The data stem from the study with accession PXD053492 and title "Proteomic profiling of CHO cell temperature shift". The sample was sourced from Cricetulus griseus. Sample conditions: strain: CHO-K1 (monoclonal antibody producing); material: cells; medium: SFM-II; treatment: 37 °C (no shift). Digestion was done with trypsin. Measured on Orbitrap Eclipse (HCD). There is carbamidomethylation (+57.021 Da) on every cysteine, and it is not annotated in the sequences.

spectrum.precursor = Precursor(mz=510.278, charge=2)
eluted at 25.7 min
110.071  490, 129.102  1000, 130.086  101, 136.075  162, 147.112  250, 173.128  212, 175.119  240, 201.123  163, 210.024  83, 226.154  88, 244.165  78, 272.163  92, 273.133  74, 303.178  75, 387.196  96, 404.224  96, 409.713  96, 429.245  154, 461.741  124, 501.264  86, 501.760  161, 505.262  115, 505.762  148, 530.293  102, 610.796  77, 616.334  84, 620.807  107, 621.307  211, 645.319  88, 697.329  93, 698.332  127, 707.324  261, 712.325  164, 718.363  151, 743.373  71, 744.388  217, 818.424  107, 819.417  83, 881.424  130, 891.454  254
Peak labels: 147.112 = y1, 429.245 = y4, 530.293 = y5, 645.319 = y6, 744.388 = y7, 891.454 = y8, 129.102 = y1-18, 130.086 = y1-17
First choice: KFVDTPGQK (99%)
Elemental formula: C46H74N12O14; Intensity explained: 33%; Backbone bonds with an ion: 6 of 8; Source protein: Lupus La protein homolog (Ssb, G3GU92); Organism: Cricetulus griseus; Order not shown by the fragments: P6-Q8